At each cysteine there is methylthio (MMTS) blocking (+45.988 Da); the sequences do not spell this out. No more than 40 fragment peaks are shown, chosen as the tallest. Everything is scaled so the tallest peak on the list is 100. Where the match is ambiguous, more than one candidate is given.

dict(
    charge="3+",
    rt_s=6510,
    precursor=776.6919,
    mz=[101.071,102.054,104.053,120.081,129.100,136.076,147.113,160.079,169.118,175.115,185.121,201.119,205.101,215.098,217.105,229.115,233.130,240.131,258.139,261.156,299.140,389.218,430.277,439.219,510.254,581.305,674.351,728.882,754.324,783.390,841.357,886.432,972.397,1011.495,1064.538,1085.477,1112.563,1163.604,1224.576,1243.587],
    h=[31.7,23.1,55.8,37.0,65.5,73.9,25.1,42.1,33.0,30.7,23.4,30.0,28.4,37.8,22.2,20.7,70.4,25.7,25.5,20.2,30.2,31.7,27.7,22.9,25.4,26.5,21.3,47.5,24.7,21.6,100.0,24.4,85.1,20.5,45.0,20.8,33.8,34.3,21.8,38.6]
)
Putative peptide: MTVEKPAELDELMSEDAYEK, 0.90
Elemental formula: C99H158N22O38S2; Monoisotopic mass: 2327.0549 Da; Explained intensity: 38%; Cleavages seen: 8 of 19; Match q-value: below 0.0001; Neutral mass: 2327.054 Da; Stretches of unproven order: M1-E8, L9-E11, E15-D16, Y18-E19
Marked peaks: 147.113 is y1 +K, 439.219 is y3 +YE, 510.254 is y4 +A, 754.324 is y6 +ED, 841.357 is y7 +S, 972.397 is y8 +M, 1085.477 is y9 +L, 886.432 is b8, 1243.587 is b11 +LDE, 205.101 is a2, 102.054 is imm E, 104.053 is imm M, 136.076 is imm Y

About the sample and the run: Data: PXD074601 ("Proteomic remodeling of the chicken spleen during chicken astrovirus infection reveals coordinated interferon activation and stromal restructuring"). Sample origin: Gallus gallus. The study asks how chicken astrovirus infection, linked to white chick syndrome, changes the spleen proteome. Twenty-one-day-old specific-pathogen-free White Leghorn chickens were orally infected with the virus or given PBS, and spleens taken 4 days later were compared by label-free quantitative proteomics and integrated with earlier RNA-seq data. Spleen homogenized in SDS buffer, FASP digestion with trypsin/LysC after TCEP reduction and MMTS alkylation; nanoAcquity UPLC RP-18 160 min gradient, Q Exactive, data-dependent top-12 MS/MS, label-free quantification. The sample: strain: specific-pathogen-free White Leghorn; material: spleen; time: 4 days post-infection. The digesting enzyme was trypsin. The mass spectrometer was Q Exactive.